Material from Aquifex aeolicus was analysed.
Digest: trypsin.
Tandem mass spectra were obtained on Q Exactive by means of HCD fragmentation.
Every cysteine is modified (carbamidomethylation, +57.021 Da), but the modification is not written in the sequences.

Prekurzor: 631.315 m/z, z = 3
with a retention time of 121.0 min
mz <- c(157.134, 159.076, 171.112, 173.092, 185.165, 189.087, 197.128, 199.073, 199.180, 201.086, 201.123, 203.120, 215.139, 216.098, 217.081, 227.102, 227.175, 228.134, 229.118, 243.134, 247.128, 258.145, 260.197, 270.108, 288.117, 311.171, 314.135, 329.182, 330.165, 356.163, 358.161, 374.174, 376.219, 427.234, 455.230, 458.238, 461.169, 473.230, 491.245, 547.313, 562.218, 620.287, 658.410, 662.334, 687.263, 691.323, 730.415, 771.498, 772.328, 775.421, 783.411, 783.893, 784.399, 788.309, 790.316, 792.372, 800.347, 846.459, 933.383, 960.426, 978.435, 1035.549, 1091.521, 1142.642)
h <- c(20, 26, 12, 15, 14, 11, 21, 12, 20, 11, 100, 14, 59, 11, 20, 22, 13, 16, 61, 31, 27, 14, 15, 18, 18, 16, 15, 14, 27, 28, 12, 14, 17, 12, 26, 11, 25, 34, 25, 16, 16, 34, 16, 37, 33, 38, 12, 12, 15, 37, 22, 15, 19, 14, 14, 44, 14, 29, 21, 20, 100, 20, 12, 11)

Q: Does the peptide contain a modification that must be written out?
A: No reportable modification.

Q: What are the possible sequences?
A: EIMVINTLGETAEDTQK
Certainty: secure
Could also be: none found

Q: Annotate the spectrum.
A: 215.139: a2, 243.134: b2, 258.145: y2-NH3, 270.108: internal-GET-H2O, 288.117: internal-GET, 311.171: internal-INT-H2O, 329.182: internal-INT, 356.163: b3-H2O, 374.174: b3, 376.219: y3, 455.230: b4-H2O, 473.230: y4-H2O, 491.245: y4, 620.287: y5, 691.323: y6, 783.411: b7-H2O, 792.372: y7, 960.426: y9-H2O, 978.435: y9, 1091.521: y10